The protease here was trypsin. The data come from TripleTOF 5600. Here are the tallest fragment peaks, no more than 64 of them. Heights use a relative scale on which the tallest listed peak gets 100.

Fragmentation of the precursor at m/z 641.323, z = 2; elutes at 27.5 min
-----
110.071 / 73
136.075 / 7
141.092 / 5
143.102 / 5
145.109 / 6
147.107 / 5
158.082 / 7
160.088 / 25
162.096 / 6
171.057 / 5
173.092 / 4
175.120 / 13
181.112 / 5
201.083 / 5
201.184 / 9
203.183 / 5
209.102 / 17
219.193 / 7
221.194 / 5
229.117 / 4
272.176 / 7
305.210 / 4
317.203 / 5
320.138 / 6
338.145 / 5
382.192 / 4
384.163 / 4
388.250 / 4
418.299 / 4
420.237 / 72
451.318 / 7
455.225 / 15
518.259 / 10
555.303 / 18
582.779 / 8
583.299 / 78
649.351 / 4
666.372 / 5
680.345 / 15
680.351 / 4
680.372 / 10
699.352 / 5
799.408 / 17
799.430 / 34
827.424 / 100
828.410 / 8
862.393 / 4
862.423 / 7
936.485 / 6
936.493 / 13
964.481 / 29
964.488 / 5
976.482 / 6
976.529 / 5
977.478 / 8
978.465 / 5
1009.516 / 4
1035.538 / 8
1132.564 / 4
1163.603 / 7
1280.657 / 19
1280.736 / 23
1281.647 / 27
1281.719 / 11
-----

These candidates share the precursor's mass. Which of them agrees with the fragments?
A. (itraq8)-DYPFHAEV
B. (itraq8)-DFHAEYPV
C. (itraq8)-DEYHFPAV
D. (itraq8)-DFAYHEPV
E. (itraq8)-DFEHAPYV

A, i.e. (itraq8)-DYPFHAEV. The b and y ions that match come to 11 for A, 3 for B, 3 for C, 3 for D and 3 for E.

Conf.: near certain, 99%
Ions assigned:
immonium H	110.07
immonium Y	136.08
int(HA)	209.10
y2-H2O+	229.12
cleaved tag	305.21
int(HAE)	338.15
b1+	420.24
y4+	455.23
b6++	518.26
a2+	555.30
b7++	582.78
b2+	583.30
b3+	680.35
y6+	699.35
a4+	799.43
b4+	827.42
y7+	862.42
a5+	936.49
b5+	964.48
b6+	1035.54
precursor+	1281.65